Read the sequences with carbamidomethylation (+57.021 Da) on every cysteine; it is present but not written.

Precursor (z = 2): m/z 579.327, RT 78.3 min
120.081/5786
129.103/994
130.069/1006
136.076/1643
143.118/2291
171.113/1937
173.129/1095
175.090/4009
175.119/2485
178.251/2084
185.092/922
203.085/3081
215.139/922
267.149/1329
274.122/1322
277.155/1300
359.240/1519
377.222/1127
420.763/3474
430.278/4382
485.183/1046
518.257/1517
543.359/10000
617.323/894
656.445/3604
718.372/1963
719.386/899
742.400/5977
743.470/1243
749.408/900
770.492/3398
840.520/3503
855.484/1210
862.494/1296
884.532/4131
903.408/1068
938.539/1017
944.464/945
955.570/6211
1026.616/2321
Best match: MAANNLLAALR
Estimated probability: 0.99
Mods: none
Formula: C49H88N16O14S
Calculated mass: 1156.6387 Da
Explained intensity: 51%
Cleavages seen: 9 of 10
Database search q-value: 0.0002
Neutral mass: 1156.639 Da
Cleavage: one end was not made by the enzyme
Residues the ladder does not order: A9-L10
Labelled peaks: 175.119 is y_1, 359.240 is y_3, 430.278 is y_4, 543.359 is y_5, 656.445 is y_6, 770.492 is y_7, 884.532 is y_8, 955.570 is y_9, 1026.616 is y_10, 203.085 is b_2, 274.122 is b_3, 938.539 is y_9-17, 485.183 is b_5-17, 175.090 is a_2

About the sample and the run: The sample under study is from Moorella thermoacetica ATCC 39073. Recorded for this sample: strain: ATCC 39073. The protein sample was treated with trypsin for digestion. The mass spectrometer used was Orbitrap Fusion Lumos, with HCD as the fragmentation method.